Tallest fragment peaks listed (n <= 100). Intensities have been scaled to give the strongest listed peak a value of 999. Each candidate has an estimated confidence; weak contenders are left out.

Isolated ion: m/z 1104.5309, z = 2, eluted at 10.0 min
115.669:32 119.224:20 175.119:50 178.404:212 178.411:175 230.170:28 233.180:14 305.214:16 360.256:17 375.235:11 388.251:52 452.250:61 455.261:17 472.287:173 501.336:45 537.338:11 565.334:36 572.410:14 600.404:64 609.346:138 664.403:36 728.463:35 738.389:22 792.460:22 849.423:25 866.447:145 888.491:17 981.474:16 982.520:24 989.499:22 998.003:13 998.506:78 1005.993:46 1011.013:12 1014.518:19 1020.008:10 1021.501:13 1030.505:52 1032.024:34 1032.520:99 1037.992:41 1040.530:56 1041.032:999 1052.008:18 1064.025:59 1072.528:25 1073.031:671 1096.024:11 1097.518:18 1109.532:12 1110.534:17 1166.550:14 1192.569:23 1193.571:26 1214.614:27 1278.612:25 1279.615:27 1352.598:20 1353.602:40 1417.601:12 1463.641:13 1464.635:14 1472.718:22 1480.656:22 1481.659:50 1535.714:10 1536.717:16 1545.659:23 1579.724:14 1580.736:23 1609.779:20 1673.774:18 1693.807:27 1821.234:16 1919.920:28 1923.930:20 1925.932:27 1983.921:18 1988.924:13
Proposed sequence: (tmtpro)-M(ox)LVQC(cam)M(ox)QDQEHPSIR
ID confidence: 0.99
Mods: a TMTpro tag on the N-terminus, oxidation on M1, carbamidomethylation on C5 and oxidation on M6
Elemental formula: C84[13C]7H151N25[15N]2O30S3
Theoretical neutral mass: 2207.0458 Da
Mass error: +0.7 ppm
Explained intensity: 27%
Bond coverage: 12 of 14
Protein: Importin-5 (IPO5, O00410)
Location: 176-190
Order not shown by the fragments: C5-M6, S13-I14
Fragment ions: y1 175.119 | y3 375.235 | y4 472.287 | y5 609.346 | y6 738.389 | y7 866.447 | y8 981.474 | y9 1109.532 | b1 452.250 | b2 565.334 | b3 664.403 | b4 792.460 | y4-NH3 455.261 | y7-NH3 849.423 | y10-CH4SO 1192.569 | y11-CH4SO 1352.598 | y12-CH4SO 1480.656 | y13-CH4SO 1579.724 | b2-CH4SO 501.336 | b3-CH4SO 600.404 | b4-CH4SO 728.463 | b5-CH4SO 888.491 | b8-CH4SO 1278.612 | b10-CH4SO 1535.714 | a2 537.338 | parent-CH4SO(2+) 1072.528 | parent-NH3(2+) 1096.024 | intact tag 305.214 | y10-CH4SO+i 1193.571 | b8-CH4SO+i 1279.615 | b10-CH4SO+i 1536.717 | y13-CH4SO+i 1580.736

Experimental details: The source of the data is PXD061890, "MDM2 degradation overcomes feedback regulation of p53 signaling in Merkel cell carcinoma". Biological source: Homo sapiens. Proteolysis: trypsin. These are HCD spectra acquired on Orbitrap Fusion Lumos.